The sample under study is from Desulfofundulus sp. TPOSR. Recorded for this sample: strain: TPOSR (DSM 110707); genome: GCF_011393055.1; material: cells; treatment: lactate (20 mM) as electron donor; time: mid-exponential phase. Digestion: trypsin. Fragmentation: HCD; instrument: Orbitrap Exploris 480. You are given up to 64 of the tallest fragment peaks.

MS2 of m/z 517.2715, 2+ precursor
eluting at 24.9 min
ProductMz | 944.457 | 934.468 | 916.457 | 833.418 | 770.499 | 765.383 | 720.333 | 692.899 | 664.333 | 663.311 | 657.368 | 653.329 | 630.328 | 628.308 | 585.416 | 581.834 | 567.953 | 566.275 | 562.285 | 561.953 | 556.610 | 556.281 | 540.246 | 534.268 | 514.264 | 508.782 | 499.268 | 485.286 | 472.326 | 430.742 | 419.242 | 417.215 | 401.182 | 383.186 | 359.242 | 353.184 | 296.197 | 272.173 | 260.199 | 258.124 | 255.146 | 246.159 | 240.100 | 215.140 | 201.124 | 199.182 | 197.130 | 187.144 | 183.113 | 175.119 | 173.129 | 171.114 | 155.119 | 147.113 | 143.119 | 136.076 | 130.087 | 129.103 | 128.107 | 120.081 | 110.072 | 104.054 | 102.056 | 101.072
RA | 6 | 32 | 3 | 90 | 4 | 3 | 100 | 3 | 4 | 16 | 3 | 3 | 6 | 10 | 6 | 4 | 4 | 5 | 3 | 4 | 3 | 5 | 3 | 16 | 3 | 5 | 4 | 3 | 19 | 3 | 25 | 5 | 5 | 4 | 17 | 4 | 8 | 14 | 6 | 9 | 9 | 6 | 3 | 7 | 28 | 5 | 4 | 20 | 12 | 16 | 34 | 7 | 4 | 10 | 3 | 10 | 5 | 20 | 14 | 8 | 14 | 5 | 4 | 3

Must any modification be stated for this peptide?
No, none to report.

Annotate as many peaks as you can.
175.119 (y1) | 272.173 (y2) | 419.242 (y3) | 534.268 (y4) | 663.311 (y5) | 720.333 (y6) | 833.418 (y7) | 417.215 (y7²⁺) | 934.468 (y8) | 201.124 (b2) | 255.146 (y2-NH3) | 916.457 (y8-H2O) | 183.113 (b2-H2O) | 296.197 (b3-H2O) | 173.129 (a2) | 143.119 (internal-LG-CO) | 171.114 (internal-LG) | 187.144 (internal-TL-CO) | 197.130 (internal-TL-H2O) | 215.140 (internal-TL) | 102.056 (imm. E) | 120.081 (imm. F)

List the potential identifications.
- VTLGEDFPR (confidence 99%)